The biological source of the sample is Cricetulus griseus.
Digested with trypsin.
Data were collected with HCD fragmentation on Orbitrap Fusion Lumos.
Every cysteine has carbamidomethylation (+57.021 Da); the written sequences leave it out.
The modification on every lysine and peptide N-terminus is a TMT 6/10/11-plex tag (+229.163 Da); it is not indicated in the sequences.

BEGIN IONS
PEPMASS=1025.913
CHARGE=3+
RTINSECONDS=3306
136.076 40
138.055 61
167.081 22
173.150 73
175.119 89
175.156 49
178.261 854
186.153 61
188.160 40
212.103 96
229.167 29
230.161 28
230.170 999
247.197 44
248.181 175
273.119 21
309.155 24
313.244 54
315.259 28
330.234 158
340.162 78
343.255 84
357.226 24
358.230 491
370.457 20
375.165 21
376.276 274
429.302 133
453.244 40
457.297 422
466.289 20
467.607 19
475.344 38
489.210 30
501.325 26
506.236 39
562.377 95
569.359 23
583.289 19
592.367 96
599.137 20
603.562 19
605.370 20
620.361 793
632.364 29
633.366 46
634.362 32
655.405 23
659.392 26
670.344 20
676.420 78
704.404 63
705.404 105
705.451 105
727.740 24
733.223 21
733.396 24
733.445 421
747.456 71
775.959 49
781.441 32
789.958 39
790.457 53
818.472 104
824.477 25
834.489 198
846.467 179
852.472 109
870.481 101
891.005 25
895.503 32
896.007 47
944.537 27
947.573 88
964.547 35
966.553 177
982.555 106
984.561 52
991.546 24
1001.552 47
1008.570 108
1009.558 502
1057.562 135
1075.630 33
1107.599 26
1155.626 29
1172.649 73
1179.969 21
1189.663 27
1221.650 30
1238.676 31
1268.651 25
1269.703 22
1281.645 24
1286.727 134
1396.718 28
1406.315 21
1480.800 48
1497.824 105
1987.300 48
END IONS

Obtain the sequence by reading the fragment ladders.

For precursor m/z 1025.913 and charge 3+: neutral mass 3074.717 Da.

y series, read from the C-terminus, beginning at water plus a proton (19.018):
y1 376.276: +357.258 = K(+229.16)
y2 475.344: +99.068 = V
y3 562.377: +87.033 = S
y4 676.420: +114.043 = N
y5 747.456: +71.036 = A
y6 834.489: +87.033 = S
y7 947.573: +113.084 = L/I
y8 1075.630: +128.057 = Q
y10 1286.727: +211.097 = a gap (could be N + P, in either order)
y12 1497.824: +211.097 = a gap (could be N + P, in either order)
Delta (MH+ - last y): 1577.90 = a gap, left open

b ladder from the N-terminus, baseline proton = 1.007:
b1 358.230: +357.223 = Q with the terminal +229.16
b2 457.297: +99.067 = V
b3 620.361: +163.064 = Y
b4 733.445: +113.084 = L/I
b6 944.537: +211.092 = a gap (could be N + P, in either order)
b7 1107.599: +163.062 = Y
b8 1221.650: +114.051 = N

Across the two ladders, b 1221.650 to the complement of y 1497.824: 357.26 = K(+229.16)

Together the steps give QVYL(211.092 Da)YNK(211.097 Da)(211.097 Da)QLSANSVK, with each open stretch written as its mass. L = Leu or Ile.

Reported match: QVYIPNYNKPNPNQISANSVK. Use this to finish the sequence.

211.092 Da is PN, whose residues add up to 211.096.
211.097 Da is PN, whose residues add up to 211.096.
211.097 Da is PN, whose residues add up to 211.096.
Whole peptide: calculated 3074.712 Da, measured 3074.717.

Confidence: confident, 99%
Peak labels:
y1 376.276
y2 475.344
y3 562.377
y4 676.420
y5 747.456
y6 834.489
y7 947.573
y8 1075.630
y10 1286.727
y12 1497.824
b1 358.230
b2 457.297
b3 620.361
b4 733.445
b6 944.537
b7 1107.599
b8 1221.650
b9 2+ 789.958
b11 2+ 895.503
y4-NH3 659.392
y9-NH3 1172.649
y10-NH3 1269.703
y12-NH3 1480.800
b9-NH3 2+ 781.441
a1 330.234
a2 429.302
a3 592.367
a4 705.451
PN internal 212.103
SAN internal 273.119
PNP internal 309.155
PNQ internal 340.162
PNY internal 375.165
PNQI internal 453.244
PNYN internal 489.210
NKP internal 569.359
PNYNK internal 846.467
imm. Y 136.076
whole tag 230.170
b9 2+ iso1 790.457
b11 2+ iso1 896.007